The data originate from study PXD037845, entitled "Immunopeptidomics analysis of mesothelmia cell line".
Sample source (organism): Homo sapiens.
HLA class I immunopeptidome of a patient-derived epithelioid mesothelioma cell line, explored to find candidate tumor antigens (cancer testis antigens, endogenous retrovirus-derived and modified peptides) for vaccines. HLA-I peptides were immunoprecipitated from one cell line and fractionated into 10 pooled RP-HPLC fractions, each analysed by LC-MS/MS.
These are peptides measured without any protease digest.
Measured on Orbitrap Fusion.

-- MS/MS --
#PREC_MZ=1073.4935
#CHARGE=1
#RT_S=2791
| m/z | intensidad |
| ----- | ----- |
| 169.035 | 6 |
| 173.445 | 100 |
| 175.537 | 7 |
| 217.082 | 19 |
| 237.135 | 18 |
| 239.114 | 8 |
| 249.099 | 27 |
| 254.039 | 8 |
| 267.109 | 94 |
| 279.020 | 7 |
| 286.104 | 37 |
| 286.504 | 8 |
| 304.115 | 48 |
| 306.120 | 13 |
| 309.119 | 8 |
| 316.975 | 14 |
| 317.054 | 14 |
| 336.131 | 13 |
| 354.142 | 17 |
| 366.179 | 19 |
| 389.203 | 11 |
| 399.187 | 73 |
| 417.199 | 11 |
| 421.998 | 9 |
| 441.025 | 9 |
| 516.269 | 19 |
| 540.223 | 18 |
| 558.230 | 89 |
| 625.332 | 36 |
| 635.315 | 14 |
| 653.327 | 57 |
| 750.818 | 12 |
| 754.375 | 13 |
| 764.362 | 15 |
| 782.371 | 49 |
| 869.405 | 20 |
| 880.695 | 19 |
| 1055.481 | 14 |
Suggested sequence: SESLVHESW
Posterior probability: 0.99
Monoisotopic mass: 1072.4825 Da; Residues the ladder does not order: S1-E2
Marked peaks:
* 217.082 = b2
* 237.135 = int. VH
* 239.114 = int. HE-CO
* 249.099 = int. HE-H2O
* 267.109 = int. HE
* 304.115 = b3
* 336.131 = int. HES-H2O
* 354.142 = int. HES
* 366.179 = int. VHE
* 389.203 = a4
* 399.187 = b4-H2O
* 417.199 = b4
* 516.269 = b5
* 540.223 = y4-H2O
* 558.230 = y4
* 625.332 = a6
* 635.315 = b6-H2O
* 653.327 = b6
* 754.375 = a7
* 764.362 = b7-H2O
* 782.371 = b7
* 869.405 = b8
* 1055.481 = prec-H2O